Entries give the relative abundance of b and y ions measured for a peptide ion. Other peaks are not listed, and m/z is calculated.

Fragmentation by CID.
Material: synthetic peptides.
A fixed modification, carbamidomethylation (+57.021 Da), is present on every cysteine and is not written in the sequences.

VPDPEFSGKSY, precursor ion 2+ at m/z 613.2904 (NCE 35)
(182.081,0.03) <y1>
(197.128,0.02) <b2>
(269.113,0.16) <y2>
(271.134,0.01) <y5^2+>
(312.155,0.22) <b3>
(344.669,0.01) <y6^2+>
(397.208,0.02) <y3>
(409.190,0.01) <y7^2+>
(409.208,0.01) <b4>
(454.230,0.06) <y4>
(457.716,0.21) <y8^2+>
(479.237,0.02) <b9^2+>
(515.230,0.10) <y9^2+>
(522.753,0.20) <b10^2+>
(538.251,0.07) <b5>
(541.262,0.12) <y5>
(563.756,1.00) <y10^2+>
(685.319,0.07) <b6>
(688.330,0.12) <y6>
(772.351,0.04) <b7>
(817.373,0.03) <y7>
(829.373,0.08) <b8>
(914.425,0.69) <y8>
(957.468,0.37) <b9>
(1029.452,0.17) <y9>
(1044.500,0.02) <b10>
(1126.505,0.07) <y10>

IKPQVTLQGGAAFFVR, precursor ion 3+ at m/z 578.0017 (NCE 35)
(170.123,0.01) <b3^2+>
(175.119,0.01) <y1>
(211.132,0.03) <y3^2+>
(234.152,0.05) <b4^2+>
(242.186,0.10) <b2>
(274.187,0.05) <y2>
(283.687,0.01) <b5^2+>
(284.666,0.04) <y4^2+>
(320.184,0.02) <y5^2+>
(334.211,0.02) <b6^2+>
(355.703,0.07) <y6^2+>
(384.214,0.03) <y7^2+>
(412.724,0.10) <y8^2+>
(421.256,0.20) <y3>
(454.782,0.18) <b8^2+>
(467.298,0.02) <b4>
(476.754,0.41) <y9^2+>
(483.293,0.27) <b9^2+>
(511.803,0.33) <b10^2+>
(533.296,0.20) <y10^2+>
(547.322,0.36) <b11^2+>
(566.366,0.94) <b5>
(568.324,1.00) <y4>
(582.840,0.05) <b12^2+>
(633.354,0.05) <y12^2+>
(639.361,0.28) <y5>
(656.375,0.08) <b13^2+>
(667.414,0.16) <b6>
(697.383,0.01) <y13^2+>
(710.398,0.14) <y6>
(729.909,0.06) <b14^2+>
(745.909,0.83) <y14^2+>
(767.420,0.17) <y7>
(779.443,0.13) <b15^2+>
(780.498,0.24) <b7>
(824.441,0.32) <y8>
(908.556,0.05) <b8>
(952.500,0.08) <y9>
(965.578,0.05) <b9>
(1022.599,0.02) <b10>
(1065.584,0.01) <y10>
(1093.636,0.01) <b11>
(1164.674,0.01) <b12>
(1265.700,0.01) <y12>

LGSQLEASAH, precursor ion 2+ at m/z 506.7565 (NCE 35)
(156.077,0.16) <y1>
(171.113,0.09) <b2>
(227.114,0.09) <y2>
(258.145,0.08) <b3>
(314.146,0.26) <y3>
(314.158,0.26) <y6^2+>
(378.188,0.11) <y7^2+>
(385.183,0.67) <y4>
(386.203,0.32) <b4>
(421.704,0.61) <y8^2+>
(450.215,0.09) <y9^2+>
(499.287,0.30) <b5>
(514.226,0.43) <y5>
(627.310,1.00) <y6>
(628.330,0.48) <b6>
(699.367,0.14) <b7>
(755.368,0.18) <y7>
(786.399,0.06) <b8>
(842.400,0.26) <y8>
(857.436,0.20) <b9>
(899.422,0.31) <y9>

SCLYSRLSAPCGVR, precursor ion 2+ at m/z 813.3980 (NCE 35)
(248.070,0.09) <b2>
(274.187,0.03) <y2>
(331.209,0.05) <y3>
(361.154,0.17) <b3>
(430.226,0.01) <y8^2+>
(484.237,0.01) <b8^2+>
(491.239,0.04) <y4>
(508.277,0.06) <y9^2+>
(519.755,0.01) <b9^2+>
(524.217,0.06) <b4>
(551.793,0.08) <y10^2+>
(568.282,0.01) <b10^2+>
(588.292,0.75) <y5>
(611.249,0.04) <b5>
(633.325,0.09) <y11^2+>
(648.297,0.02) <b11^2+>
(659.329,0.39) <y6>
(676.808,0.03) <b12^2+>
(689.867,0.24) <y12^2+>
(726.342,0.04) <b13^2+>
(746.361,0.83) <y7>
(769.882,0.09) <y13^2+>
(859.445,0.80) <y8>
(880.435,0.11) <b7>
(967.467,0.28) <b8>
(1015.547,0.01) <y9>
(1038.504,1.00) <b9>
(1102.579,0.03) <y10>
(1135.556,0.03) <b10>
(1265.642,0.01) <y11>
(1295.587,0.11) <b11>
(1352.609,0.12) <b12>
(1378.726,0.01) <y12>
(1451.677,0.35) <b13>

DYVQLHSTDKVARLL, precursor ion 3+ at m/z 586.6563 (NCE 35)
(201.147,0.02) <y3^2+>
(245.186,0.03) <y2>
(279.098,0.18) <b2>
(286.200,0.08) <y5^2+>
(350.247,0.07) <y6^2+>
(378.166,0.06) <b3>
(401.287,0.04) <y3>
(422.203,0.02) <b7^2+>
(458.285,0.05) <y8^2+>
(472.324,0.21) <y4>
(501.801,0.14) <y9^2+>
(506.225,0.05) <b4>
(530.241,0.08) <b9^2+>
(570.330,0.32) <y10^2+>
(571.393,0.26) <y5>
(619.309,0.04) <b5>
(626.872,0.39) <y11^2+>
(643.822,0.05) <b11^2+>
(679.341,0.03) <b12^2+>
(690.902,0.68) <y12^2+>
(699.488,0.09) <y6>
(740.436,1.00) <y13^2+>
(756.367,0.11) <b6>
(757.392,0.13) <b13^2+>
(813.934,0.15) <b14^2+>
(814.515,0.10) <y7>
(843.400,0.02) <b7>
(915.562,0.01) <y8>
(944.447,0.03) <b8>
(1002.594,0.03) <y9>
(1059.474,0.04) <b9>
(1139.653,0.01) <y10>
(1187.569,0.01) <b10>
(1252.737,0.01) <y11>

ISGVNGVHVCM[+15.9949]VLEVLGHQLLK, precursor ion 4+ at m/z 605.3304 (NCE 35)
(187.144,0.01) <y3^2+>
(201.123,0.03) <b2>
(213.471,0.01) <y5^3+>
(232.478,0.01) <y6^3+>
(251.173,0.01) <y4^2+>
(258.145,0.01) <b3>
(260.197,0.01) <y2>
(270.173,0.01) <y7^3+>
(319.703,0.01) <y5^2+>
(346.210,0.01) <y9^3+>
(348.214,0.01) <y6^2+>
(357.213,0.01) <b4>
(373.281,0.01) <y3>
(382.706,0.01) <b8^2+>
(404.756,0.01) <y7^2+>
(432.240,0.01) <b9^2+>
(454.290,0.01) <y8^2+>
(465.939,0.01) <y12^3+>
(471.256,0.01) <b5>
(501.340,0.01) <y4>
(512.256,0.01) <b10^2+>
(518.811,0.01) <y9^2+>
(519.283,0.01) <y13^3+>
(528.278,0.01) <b6>
(575.353,0.01) <y10^2+>
(585.773,0.04) <b11^2+>
(597.992,0.01) <y15^3+>
(624.887,0.01) <y11^2+>
(631.015,0.01) <y16^3+>
(635.308,0.01) <b12^2+>
(638.398,0.01) <y5>
(650.022,0.02) <y17^3+>
(682.680,0.01) <b19^3+>
(688.036,0.14) <y18^3+>
(691.850,0.01) <b13^2+>
(695.420,0.02) <y6>
(720.375,0.01) <b20^3+>
(721.059,0.04) <y19^3+>
(740.066,1.00) <y20^3+>
(756.371,0.01) <b14^2+>
(758.070,0.01) <b21^3+>
(764.405,0.01) <b8>
(769.077,0.69) <y21^3+>
(778.420,0.02) <y13^2+>
(805.905,0.01) <b15^2+>
(808.504,0.01) <y7>
(827.955,0.01) <y14^2+>
(862.447,0.01) <b16^2+>
(863.473,0.01) <b9>
(890.958,0.01) <b17^2+>
(896.484,0.01) <y15^2+>
(907.572,0.01) <y8>
(946.018,0.01) <y16^2+>
(974.529,0.01) <y17^2+>
(1023.504,0.01) <b10>
(1023.517,0.01) <b19^2+>
(1031.550,0.01) <y18^2+>
(1036.615,0.01) <y9>
(1080.059,0.01) <b20^2+>
(1081.085,0.01) <y19^2+>
(1109.595,0.01) <y20^2+>
(1136.601,0.01) <b21^2+>
(1149.699,0.01) <y10>
(1395.803,0.01) <y12>

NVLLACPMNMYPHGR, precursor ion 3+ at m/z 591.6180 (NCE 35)
(175.119,0.01) <y1>
(185.103,0.01) <y3^2+>
(214.119,0.06) <b2>
(232.140,0.01) <y2>
(315.161,0.01) <y5^2+>
(327.203,0.08) <b3>
(369.199,0.01) <y3>
(440.287,0.06) <b4>
(466.252,0.02) <y4>
(503.223,0.01) <y8^2+>
(511.324,0.67) <b5>
(551.750,0.03) <y9^2+>
(629.315,0.01) <y5>
(631.765,0.13) <y10^2+>
(667.284,0.27) <y11^2+>
(671.354,0.01) <b6>
(723.826,0.32) <y12^2+>
(760.356,0.01) <y6>
(768.407,0.03) <b7>
(771.357,0.03) <b13^2+>
(780.368,1.00) <y13^2+>
(829.902,0.02) <y14^2+>
(874.399,0.01) <y7>
(899.448,0.01) <b8>
(1005.439,0.01) <y8>
(1013.491,0.01) <b9>
(1102.492,0.01) <y9>
(1144.531,0.01) <b10>
(1262.523,0.01) <y10>

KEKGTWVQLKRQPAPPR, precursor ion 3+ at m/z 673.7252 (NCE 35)
(222.134,0.02) <b4^2+>
(258.145,0.02) <b2>
(269.161,0.01) <y5^2+>
(272.172,0.01) <y2>
(333.190,0.01) <y6^2+>
(365.698,0.01) <b6^2+>
(369.224,0.03) <y3>
(386.240,0.04) <b3>
(411.241,0.03) <y7^2+>
(415.232,0.01) <b7^2+>
(440.262,0.01) <y4>
(443.261,0.01) <b4>
(475.288,0.03) <y8^2+>
(479.261,0.01) <b8^2+>
(531.830,0.04) <y9^2+>
(535.803,0.01) <b9^2+>
(537.314,0.08) <y5>
(544.309,0.01) <b5>
(595.859,0.06) <y10^2+>
(599.851,0.01) <b10^2+>
(645.394,0.10) <y11^2+>
(665.373,0.04) <y6>
(677.901,0.01) <b11^2+>
(730.388,0.03) <b6>
(738.433,0.13) <y12^2+>
(741.931,0.03) <b12^2+>
(788.957,0.10) <y13^2+>
(817.468,0.66) <y14^2+>
(821.474,0.01) <y7>
(825.976,0.05) <b14^2+>
(829.457,0.02) <b7>
(874.502,0.02) <b15^2+>
(881.515,0.55) <y15^2+>
(923.028,0.02) <b16^2+>
(946.037,1.00) <y16^2+>
(949.569,0.01) <y8>
(957.515,0.01) <b8>
(1062.653,0.01) <y9>
(1070.599,0.01) <b9>
(1190.712,0.01) <y10>
(1198.694,0.01) <b10>
(1289.780,0.01) <y11>
(1354.795,0.01) <b11>
(1475.859,0.01) <y12>
(1482.854,0.01) <b12>
(1633.928,0.01) <y14>
(1650.944,0.01) <b14>